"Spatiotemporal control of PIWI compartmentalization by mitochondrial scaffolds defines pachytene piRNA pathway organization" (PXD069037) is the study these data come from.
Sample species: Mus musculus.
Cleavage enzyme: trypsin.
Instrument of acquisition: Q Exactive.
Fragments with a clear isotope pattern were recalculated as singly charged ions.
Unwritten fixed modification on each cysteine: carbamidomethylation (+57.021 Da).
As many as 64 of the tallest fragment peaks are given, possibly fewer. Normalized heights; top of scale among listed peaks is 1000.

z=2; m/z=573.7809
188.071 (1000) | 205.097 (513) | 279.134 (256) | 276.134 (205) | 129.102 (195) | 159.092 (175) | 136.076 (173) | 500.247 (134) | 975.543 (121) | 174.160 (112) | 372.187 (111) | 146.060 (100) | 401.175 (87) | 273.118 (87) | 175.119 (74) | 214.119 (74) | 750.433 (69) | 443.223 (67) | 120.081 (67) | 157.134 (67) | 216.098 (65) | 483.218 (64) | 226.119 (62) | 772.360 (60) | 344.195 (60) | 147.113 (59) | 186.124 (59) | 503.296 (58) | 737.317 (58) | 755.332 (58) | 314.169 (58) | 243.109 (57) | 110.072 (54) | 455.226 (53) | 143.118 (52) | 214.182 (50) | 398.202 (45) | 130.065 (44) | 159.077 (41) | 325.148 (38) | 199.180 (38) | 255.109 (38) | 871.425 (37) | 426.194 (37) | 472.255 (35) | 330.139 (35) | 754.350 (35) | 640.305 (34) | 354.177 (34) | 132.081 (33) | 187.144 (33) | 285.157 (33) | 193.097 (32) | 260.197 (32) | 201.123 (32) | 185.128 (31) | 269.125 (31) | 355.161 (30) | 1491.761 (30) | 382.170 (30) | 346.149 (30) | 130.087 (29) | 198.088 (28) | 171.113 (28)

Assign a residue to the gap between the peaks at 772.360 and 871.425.
The step is 99.065; valine (V) has residue mass 99.068 and matches it.

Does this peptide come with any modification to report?
No.

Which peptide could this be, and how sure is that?
ASQNVGTNVAW [0.99]

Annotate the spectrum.
mz,ion
205.097,y1 +W
276.134,y2 +A
159.077,b2 +AS
401.175,b4 +QN
500.247,b5 +V
772.360,b8 +GTN
871.425,b9 +V
269.125,b3-H2O
483.218,b5-NH3
640.305,b7-H2O
754.350,b8-H2O
755.332,b8-NH3
472.255,a5
255.109,internal-GTN-H2O
273.118,internal-GTN
285.157,internal-NVA
330.139,internal-SQN
372.187,internal-NVGT
159.092,immonium W

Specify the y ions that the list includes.
y1 and y2.

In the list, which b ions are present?
b2, b4, b5, b8 and b9.